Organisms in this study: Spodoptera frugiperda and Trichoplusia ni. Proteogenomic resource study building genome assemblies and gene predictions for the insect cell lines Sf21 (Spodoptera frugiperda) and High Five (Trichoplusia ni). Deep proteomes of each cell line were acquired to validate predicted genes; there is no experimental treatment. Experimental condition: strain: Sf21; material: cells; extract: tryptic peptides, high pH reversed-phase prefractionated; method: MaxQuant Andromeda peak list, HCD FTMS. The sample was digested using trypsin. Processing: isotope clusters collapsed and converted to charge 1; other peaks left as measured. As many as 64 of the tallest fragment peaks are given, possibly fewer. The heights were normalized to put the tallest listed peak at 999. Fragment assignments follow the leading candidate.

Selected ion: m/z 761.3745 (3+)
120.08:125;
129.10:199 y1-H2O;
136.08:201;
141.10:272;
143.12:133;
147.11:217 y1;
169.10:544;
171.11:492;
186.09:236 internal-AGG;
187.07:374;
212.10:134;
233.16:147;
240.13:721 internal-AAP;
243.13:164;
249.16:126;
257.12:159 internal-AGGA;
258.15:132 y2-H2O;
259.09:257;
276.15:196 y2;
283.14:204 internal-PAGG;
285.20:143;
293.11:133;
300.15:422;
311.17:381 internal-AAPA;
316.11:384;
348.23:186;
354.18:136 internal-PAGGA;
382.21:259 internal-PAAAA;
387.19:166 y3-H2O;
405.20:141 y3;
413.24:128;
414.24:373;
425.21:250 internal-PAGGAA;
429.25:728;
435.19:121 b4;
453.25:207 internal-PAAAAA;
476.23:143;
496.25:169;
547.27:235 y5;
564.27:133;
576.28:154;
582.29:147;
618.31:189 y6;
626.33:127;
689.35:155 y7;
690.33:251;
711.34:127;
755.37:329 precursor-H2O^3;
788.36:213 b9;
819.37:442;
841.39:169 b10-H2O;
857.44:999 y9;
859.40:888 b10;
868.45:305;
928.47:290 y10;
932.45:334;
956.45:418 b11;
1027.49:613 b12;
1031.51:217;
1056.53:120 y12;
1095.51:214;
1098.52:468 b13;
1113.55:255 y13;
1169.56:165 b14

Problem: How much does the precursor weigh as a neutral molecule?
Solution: Result 2281.102 Da; calc: (m/z − 1.00728) × 3.

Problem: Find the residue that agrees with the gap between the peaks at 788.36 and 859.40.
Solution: The spacing comes out at 71.04. That corresponds to alanine (A), residue mass 71.04.

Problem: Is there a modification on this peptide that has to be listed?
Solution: Yes, it is modified: oxidation on M4.

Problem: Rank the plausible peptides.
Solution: LSSM(ox)PAGGAAPAAAGGAAPAAAAAEEK - 0.99

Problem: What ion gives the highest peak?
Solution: At m/z 857.44: y9, corresponding to the last 9 residues (PAAAAAEEK), charge 1+.

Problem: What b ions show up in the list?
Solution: b4, b9, b10, b11, b12, b13 and b14.

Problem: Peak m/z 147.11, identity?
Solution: m/z 147.11 is y1: the last residue (K), charge 1+.

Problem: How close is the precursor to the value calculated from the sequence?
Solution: The m/z should be 761.3742 in theory, so the error is +0.4 ppm.